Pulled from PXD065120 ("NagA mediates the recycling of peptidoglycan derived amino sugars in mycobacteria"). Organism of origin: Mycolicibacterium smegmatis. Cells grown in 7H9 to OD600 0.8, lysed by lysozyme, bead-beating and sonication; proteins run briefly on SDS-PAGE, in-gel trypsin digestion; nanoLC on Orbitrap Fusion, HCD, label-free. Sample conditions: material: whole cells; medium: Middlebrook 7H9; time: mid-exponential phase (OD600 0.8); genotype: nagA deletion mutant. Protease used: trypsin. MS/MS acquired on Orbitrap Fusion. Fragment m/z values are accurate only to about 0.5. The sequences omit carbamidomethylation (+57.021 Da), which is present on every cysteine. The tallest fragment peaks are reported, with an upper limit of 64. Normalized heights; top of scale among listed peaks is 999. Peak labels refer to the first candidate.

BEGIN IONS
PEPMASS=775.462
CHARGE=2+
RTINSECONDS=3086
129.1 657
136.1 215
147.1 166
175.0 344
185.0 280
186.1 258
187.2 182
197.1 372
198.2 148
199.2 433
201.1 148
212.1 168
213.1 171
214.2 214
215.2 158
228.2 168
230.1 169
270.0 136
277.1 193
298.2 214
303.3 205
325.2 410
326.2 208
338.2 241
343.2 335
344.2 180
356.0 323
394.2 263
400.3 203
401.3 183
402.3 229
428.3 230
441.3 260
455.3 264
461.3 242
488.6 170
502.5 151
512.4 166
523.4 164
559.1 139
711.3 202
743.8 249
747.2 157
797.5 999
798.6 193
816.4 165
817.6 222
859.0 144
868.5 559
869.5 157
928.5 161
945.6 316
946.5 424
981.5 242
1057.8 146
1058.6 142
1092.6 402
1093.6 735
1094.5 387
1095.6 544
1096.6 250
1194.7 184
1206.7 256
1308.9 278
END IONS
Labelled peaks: 175.0 is y1+, 797.5 is y8+, 868.5 is y9+, 981.5 is y10+, 1095.6 is y11+, 1194.7 is y12+, 1308.9 is y13+, 711.3 is y14++, 455.3 is b4+, 228.2 is y2-H2O+, 428.3 is y4-NH3+, 338.2 is b3-H2O+, 945.6 is b9-H2O+, 214.2 is a2+, 356.0 is b3+ or y3-H2O+, 798.6 is y8+ M+1, 869.5 is y9+ M+1, 1096.6 is y11+ M+1
Call: KINVNLAPLAAAQAR
Posterior probability: 0.99
Close rivals: n/a
Mods: none | Elemental formula: C68H120N22O19 | Backbone bonds with an ion: 8 of 14 | Measured neutral mass: 1548.909 Da